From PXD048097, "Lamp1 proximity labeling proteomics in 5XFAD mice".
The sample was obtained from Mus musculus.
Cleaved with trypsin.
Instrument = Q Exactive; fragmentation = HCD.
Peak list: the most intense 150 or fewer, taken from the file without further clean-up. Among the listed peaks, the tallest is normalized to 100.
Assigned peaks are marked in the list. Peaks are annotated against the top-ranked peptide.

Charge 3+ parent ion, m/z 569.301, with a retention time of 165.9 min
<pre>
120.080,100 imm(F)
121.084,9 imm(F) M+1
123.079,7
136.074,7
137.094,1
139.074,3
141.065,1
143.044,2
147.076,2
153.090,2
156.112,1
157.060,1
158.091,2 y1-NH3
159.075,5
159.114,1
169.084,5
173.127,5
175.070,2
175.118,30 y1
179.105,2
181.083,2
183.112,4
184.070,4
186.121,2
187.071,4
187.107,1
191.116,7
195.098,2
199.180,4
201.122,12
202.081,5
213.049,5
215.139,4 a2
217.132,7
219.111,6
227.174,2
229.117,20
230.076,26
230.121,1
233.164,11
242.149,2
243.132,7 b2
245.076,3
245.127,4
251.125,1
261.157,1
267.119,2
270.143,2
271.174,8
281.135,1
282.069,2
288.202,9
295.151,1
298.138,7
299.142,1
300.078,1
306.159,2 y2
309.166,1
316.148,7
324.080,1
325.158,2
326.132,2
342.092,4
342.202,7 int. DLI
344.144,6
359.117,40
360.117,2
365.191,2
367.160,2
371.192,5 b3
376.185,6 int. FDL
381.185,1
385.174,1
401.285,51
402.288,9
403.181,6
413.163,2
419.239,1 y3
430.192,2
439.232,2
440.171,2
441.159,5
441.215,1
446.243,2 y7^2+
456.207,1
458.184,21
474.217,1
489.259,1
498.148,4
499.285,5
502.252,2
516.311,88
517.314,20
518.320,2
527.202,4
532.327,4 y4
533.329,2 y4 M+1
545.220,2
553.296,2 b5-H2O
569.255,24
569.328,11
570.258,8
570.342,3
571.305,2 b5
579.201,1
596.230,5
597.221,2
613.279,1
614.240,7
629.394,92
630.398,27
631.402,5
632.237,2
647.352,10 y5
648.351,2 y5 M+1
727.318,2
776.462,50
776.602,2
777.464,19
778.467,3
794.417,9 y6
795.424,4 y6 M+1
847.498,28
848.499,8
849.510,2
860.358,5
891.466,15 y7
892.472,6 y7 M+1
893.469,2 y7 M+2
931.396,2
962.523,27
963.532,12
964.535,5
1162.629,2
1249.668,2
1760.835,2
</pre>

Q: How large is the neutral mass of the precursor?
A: 1704.881 Da. Working: subtract the proton mass 1.00728 from the m/z, then multiply by 3.

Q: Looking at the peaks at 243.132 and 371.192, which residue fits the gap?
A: Taking the difference yields 128.060, in agreement with glutamine (Q), residue mass 128.059.

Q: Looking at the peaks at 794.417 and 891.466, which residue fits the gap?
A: Peak-to-peak difference 97.049; matches proline (P), residue mass 97.053.

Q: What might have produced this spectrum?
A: LEQISPFPFDLIMR 0.90
Probably co-isolated: NDEVSSLDAFLDLIR (3+, m/z 569.62): b2 230.076, y2 288.202, b3 359.117, y3 401.285, b4 458.184, y4 516.311, b5 545.220, y5 629.394, y6 776.462, y7 847.498, b8 860.358, b9 931.396, y8 962.523, y11 1249.668